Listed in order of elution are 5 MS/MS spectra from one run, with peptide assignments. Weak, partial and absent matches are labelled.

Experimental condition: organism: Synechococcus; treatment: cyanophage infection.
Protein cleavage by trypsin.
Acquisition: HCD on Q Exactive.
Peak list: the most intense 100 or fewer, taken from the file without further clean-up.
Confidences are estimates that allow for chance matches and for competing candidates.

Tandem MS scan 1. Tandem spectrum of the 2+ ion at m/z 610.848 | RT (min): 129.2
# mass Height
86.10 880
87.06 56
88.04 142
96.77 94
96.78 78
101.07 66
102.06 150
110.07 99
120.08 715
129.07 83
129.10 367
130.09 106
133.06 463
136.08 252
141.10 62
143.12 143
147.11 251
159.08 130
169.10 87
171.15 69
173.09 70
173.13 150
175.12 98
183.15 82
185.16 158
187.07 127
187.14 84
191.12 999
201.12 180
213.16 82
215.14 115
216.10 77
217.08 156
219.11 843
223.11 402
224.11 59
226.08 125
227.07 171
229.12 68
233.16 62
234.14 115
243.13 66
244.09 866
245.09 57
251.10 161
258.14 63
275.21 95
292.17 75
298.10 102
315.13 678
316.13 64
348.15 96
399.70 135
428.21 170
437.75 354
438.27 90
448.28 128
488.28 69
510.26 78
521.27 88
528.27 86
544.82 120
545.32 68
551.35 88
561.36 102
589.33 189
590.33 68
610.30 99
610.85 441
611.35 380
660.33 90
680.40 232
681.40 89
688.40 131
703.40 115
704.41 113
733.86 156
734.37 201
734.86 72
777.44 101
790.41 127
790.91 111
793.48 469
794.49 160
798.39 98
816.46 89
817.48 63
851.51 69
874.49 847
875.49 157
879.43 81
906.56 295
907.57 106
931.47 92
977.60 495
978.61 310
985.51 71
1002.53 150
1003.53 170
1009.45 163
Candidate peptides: {"DQALLELYKK": "99%"}
Termini: one end was not made by the enzyme
Ion assignments: Imm-L/I = 86.10; a1 = 88.04; Imm-Q = 101.07; Imm-E = 102.06; y1-H2O = 129.10; y1-NH3 = 130.09; Imm-Y = 136.08; y1 = 147.11; a2 = 216.10; b2-H2O = 226.08; b2-NH3 = 227.07; b2 = 244.09; b2 isotope = 245.09; y2 = 275.21; b3-NH3 = 298.10; b3 = 315.13; b3 isotope = 316.13; b4 = 428.21; y3 = 438.27; y9-NH3²⁺ = 544.82; y9-NH3²⁺ isotope = 545.32; y4 = 551.35; precursor²⁺ = 610.85; precursor²⁺ isotope = 611.35; y5 = 680.40; y5 isotope = 681.40; y6 = 793.48; y6 isotope = 794.49; y7 = 906.56; y7 isotope = 907.57; y8 = 977.60; y8 isotope = 978.61

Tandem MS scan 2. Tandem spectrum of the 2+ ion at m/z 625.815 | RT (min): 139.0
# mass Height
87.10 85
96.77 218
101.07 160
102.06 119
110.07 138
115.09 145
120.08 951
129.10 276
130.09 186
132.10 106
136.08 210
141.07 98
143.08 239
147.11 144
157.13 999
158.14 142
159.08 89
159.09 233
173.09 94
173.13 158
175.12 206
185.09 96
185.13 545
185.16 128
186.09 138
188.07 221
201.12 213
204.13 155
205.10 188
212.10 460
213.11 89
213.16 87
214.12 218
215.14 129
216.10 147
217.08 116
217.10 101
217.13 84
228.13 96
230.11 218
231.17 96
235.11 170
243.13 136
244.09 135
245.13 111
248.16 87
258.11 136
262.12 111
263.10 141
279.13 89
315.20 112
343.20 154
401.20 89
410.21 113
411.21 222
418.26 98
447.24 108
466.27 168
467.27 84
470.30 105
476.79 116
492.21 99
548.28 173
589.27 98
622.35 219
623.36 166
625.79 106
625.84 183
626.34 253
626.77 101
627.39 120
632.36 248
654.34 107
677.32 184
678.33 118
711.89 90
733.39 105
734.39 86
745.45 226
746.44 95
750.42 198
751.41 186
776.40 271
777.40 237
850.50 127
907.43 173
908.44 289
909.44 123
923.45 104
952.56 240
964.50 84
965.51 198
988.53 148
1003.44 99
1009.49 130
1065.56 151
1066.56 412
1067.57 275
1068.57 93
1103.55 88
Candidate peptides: {"FDNEIDVASLK": "95%"}
Termini: one end was not made by the enzyme
Ion assignments: Imm-E = 102.06; Imm-F = 120.08; y1-H2O = 129.10; y1-NH3 = 130.09; y1 = 147.11; a2 = 235.11; b2 = 263.10; y4 = 418.26; y6 = 632.36; y7 = 745.45; y7 isotope = 746.44; y9 = 988.53; y10 = 1103.55

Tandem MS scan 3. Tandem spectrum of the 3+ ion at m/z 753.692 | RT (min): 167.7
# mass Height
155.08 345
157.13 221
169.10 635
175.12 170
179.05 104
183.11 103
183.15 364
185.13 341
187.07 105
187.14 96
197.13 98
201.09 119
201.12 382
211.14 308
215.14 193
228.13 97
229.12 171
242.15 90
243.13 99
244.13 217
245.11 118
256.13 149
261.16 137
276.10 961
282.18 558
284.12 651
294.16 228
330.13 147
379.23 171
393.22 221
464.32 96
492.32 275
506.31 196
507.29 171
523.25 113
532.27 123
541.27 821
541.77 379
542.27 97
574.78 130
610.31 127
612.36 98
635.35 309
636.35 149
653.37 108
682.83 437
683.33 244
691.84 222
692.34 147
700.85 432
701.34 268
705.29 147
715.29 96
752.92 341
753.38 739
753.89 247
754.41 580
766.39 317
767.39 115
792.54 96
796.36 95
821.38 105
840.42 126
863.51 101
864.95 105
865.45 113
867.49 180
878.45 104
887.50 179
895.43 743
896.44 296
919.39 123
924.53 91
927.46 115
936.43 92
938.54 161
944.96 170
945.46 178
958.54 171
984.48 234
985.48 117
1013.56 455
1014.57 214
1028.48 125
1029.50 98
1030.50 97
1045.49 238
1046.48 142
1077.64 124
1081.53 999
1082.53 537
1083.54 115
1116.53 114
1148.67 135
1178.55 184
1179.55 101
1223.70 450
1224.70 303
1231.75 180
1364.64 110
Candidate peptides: {"GHVVIEMEPGEPGSGFEFVNK": "90%"}
Termini: one end was not made by the enzyme
Ion assignments: y2-NH3 = 244.13; y2 = 261.16; internal-EPG = 284.12; b3 = 294.16; b4 = 393.22; b5 = 506.31; y4 = 507.29; y10-H2O²⁺ = 532.27; y10²⁺ = 541.27; y10²⁺ isotope = 541.77; y10²⁺ 2nd isotope = 542.27; b6 = 635.35; y13²⁺ = 682.83; y13²⁺ isotope = 683.33; b7 = 766.39; b7 isotope = 767.39; y7 = 840.42; b8 = 895.43; b8 isotope = 896.44; y8 = 927.46; y9 = 984.48; y9 isotope = 985.48; y10 = 1081.53; y10 isotope = 1082.53; y10 2nd isotope = 1083.54; b11 = 1178.55; b11 isotope = 1179.55; y13 = 1364.64

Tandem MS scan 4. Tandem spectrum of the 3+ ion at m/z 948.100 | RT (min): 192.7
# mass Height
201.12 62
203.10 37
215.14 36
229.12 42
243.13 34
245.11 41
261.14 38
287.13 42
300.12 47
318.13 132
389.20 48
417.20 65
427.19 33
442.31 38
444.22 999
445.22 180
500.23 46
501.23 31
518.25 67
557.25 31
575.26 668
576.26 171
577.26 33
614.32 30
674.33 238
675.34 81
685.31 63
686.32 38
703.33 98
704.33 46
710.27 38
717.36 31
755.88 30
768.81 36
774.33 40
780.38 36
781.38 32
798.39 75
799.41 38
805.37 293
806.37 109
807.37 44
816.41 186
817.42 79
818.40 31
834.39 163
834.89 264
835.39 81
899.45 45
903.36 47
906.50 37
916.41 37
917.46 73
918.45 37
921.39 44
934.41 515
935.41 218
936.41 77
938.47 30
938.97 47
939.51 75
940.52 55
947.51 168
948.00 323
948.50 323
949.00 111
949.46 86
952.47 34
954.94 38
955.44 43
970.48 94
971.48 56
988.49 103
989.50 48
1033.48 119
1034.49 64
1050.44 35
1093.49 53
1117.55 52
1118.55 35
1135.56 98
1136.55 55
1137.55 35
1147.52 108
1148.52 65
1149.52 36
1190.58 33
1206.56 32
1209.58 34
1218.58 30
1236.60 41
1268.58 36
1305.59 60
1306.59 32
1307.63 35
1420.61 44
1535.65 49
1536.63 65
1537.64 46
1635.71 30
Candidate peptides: {"TTDVTGQITAFTADD[Carbamidomethyl]GSAVEMVMPGDR": "25%"}
Ion assignments: internal-VT = 201.12; b2 = 203.10; internal-IT = 215.14; internal-VE = 229.12; internal-TGQ = 287.13; b3-H2O = 300.12; b3 = 318.13; a4 = 389.20; b4 = 417.20; y4-NH3 = 427.19; y4 = 444.22; y4 isotope = 445.22; b5-H2O = 500.23; b5 = 518.25; y6 = 674.33; b7-H2O = 685.31; b7-H2O isotope = 686.32; b7 = 703.33; b7 isotope = 704.33; b8-H2O = 798.39; y7 = 805.37; y7 isotope = 806.37; y7 2nd isotope = 807.37; b8 = 816.41; b8 isotope = 817.42; b9-H2O = 899.45; y8-H2O = 916.41; b9 = 917.46; b9 isotope = 918.45; y8 = 934.41; y8 isotope = 935.41; y8 2nd isotope = 936.41; b10-H2O = 970.48; b10-H2O isotope = 971.48; b10 = 988.49; b10 isotope = 989.50; y9 = 1033.48; y9 isotope = 1034.49; b11-H2O = 1117.55; b11-H2O isotope = 1118.55; b11 = 1135.56; b12 = 1236.60; y13 = 1420.61; y14 = 1535.65

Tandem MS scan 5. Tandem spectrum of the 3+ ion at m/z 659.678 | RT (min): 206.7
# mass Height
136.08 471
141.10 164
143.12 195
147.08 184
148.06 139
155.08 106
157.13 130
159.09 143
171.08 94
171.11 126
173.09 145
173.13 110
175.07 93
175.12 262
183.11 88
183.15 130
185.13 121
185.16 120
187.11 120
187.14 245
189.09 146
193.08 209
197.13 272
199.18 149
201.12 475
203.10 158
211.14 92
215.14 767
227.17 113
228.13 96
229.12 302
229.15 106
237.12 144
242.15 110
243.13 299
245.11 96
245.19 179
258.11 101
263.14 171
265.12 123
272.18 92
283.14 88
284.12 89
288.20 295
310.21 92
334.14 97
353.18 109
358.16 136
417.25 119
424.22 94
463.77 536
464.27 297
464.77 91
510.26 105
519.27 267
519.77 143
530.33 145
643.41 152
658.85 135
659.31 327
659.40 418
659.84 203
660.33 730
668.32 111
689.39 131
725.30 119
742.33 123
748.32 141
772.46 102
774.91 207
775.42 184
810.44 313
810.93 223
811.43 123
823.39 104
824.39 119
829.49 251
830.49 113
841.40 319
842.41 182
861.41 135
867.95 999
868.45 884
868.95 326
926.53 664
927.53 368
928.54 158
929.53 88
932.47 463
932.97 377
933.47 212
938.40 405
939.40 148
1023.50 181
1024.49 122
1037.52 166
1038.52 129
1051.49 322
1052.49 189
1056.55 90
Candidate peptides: {"IEDAGDTTLLPGELIELR plus a sodium ion in place of a proton (+21.982 Da), site not determined": "90%"}
Ion assignments: y1 = 175.12; a2 = 215.14; b2 = 243.13; internal-PGE = 284.12; y2 = 288.20; b3 = 358.16; y3 = 417.25; y8²⁺ = 463.77; y8²⁺ isotope = 464.27; y8²⁺ 2nd isotope = 464.77; y4 = 530.33; y5 = 643.41; y6 = 772.46; y14²⁺ = 774.91; y14²⁺ isotope = 775.42; y15²⁺ = 810.44; y15²⁺ isotope = 810.93; y15²⁺ 2nd isotope = 811.43; y7 = 829.49; y7 isotope = 830.49; y16²⁺ = 867.95; y16²⁺ isotope = 868.45; y16²⁺ 2nd isotope = 868.95; y8 = 926.53; y8 isotope = 927.53; y8 2nd isotope = 928.54; y17²⁺ = 932.47; y17²⁺ isotope = 932.97; y17²⁺ 2nd isotope = 933.47; b9 = 938.40; b9 isotope = 939.40; a10 = 1023.50; a10 isotope = 1024.49; b10 = 1051.49; b10 isotope = 1052.49